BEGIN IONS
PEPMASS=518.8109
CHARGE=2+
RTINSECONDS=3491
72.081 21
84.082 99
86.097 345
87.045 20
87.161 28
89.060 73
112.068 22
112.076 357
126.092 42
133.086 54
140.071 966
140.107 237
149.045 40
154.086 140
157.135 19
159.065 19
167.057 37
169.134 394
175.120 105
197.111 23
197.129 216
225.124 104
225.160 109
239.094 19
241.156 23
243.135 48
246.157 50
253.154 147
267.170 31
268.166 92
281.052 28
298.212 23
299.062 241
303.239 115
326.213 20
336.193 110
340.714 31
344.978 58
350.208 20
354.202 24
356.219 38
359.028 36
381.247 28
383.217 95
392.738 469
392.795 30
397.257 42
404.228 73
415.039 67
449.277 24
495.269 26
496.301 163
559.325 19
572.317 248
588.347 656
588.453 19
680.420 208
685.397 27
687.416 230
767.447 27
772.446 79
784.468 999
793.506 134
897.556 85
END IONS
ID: [Acetyl]-PLPVALQTR
How sure: 99%
Mods: acetylation on the N-terminus; Chemical formula: C47H81N13O13; Monoisotopic mass: 1035.6077 Da; Error: -0.4 ppm; Explained intensity: 64%; Backbone bonds with an ion: 6 of 8; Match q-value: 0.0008; Species: Homo sapiens; Order not shown by the fragments: A5-L6, Q7-T8
Explained peaks:
y7 784.468
b1 140.071
y5 588.347
y7^2+ 392.738
internal PV-CO 169.134
a1 112.076
imm(L/I) 86.097
y6 687.416
internal PV 197.129
b2 253.154
a2 225.160
y1 175.120
internal PVA 268.166
y8 897.556
y3 404.228
y7-NH3 767.447
b4 449.277
imm(V) 72.081
b3 350.208

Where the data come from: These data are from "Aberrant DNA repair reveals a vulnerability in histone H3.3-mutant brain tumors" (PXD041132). The sample was prepared from Homo sapiens. Sample details: strain: U2OS; material: cells (histone gel bands from total extract). Protein cleavage by trypsin. Acquired on Q Exactive HF with HCD.